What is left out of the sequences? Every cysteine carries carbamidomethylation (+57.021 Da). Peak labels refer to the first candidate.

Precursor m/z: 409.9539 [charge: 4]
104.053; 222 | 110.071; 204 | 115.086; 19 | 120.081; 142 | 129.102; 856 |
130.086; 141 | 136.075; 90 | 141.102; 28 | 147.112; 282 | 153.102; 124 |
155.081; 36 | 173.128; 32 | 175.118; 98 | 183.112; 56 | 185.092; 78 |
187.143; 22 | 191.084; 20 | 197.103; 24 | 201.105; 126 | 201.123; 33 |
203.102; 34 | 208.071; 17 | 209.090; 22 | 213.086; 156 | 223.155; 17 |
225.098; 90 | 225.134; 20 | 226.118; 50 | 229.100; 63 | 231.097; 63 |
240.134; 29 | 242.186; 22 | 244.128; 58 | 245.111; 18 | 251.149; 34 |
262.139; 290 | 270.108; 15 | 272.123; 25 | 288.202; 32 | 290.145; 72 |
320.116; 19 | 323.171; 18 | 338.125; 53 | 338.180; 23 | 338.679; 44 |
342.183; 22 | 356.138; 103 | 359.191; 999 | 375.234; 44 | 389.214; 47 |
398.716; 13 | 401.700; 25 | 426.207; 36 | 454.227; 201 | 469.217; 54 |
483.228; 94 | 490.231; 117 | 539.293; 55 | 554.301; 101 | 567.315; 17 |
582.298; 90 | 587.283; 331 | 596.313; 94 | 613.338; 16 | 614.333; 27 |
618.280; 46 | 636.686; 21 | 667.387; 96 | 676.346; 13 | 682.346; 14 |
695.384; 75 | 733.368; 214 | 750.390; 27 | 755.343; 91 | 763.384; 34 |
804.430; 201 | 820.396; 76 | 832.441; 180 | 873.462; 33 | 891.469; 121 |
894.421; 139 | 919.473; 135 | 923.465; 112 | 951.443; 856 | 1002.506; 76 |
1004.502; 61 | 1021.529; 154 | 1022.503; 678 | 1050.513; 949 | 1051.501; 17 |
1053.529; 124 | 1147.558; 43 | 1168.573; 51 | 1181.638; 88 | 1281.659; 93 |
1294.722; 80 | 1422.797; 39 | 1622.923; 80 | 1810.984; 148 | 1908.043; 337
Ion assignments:
imm. M	104.05
imm. H	110.07
y1-H2O	129.10
y1-NH3	130.09
y1	147.11
internal PD-CO	185.09
a2	191.08
internal SH-CO	197.10
internal PM-CO	201.11
internal PD	213.09
internal HL-CO	223.16
internal SH	225.10
internal PM	229.10
y2-H2O	244.13
y2-NH3	245.11
internal HL	251.15
y2	262.14
internal PDG	270.11
internal DGV	272.12
b3-H2O	338.13
internal SHL	338.18
b3	356.14
y3	359.19
internal GRPD	426.21
b4	469.22
y4	490.23
y5	587.28
b6	682.35
b8	894.42
b9	951.44
b10	1050.51
b11	1147.56
y11	1168.57
y12	1281.66
Peptide matches:
1. MSHLGRPDGVPMPDK (prob. 99%)
Elemental formula: C69H113N21O21S2 | Monoisotopic mass: 1635.7861 Da | Precursor mass error: +0.2 ppm | Explained intensity: 55% | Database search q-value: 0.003 | Protein's organism: Mus musculus | Neutral mass: 1635.786 Da

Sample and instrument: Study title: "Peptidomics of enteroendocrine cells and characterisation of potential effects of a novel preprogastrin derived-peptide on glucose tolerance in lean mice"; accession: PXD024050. Sampled organism(s): Mus musculus. Peptidomics of mouse enteroendocrine cells (FACS-purified NeuroD1/YFP-positive cells), gastrointestinal tissue and primary intestinal culture supernatants to identify novel gut-derived peptides. Designs include regional comparison along the gut, basal versus forskolin/IBMX/glucose-stimulated secretion, and lean versus high fat diet-fed mice. Selected candidate peptides were then tested in vivo for effects on glucose tolerance. FACS-sorted cells or tissue homogenised in 6 M guanidine HCl, 80% acetonitrile precipitation, HLB µElution SPE, reduction and alkylation; nano-flow LC-MS/MS on Q Exactive Plus, data-dependent acquisition, PEAKS identification. No protease was used to prepare these peptides.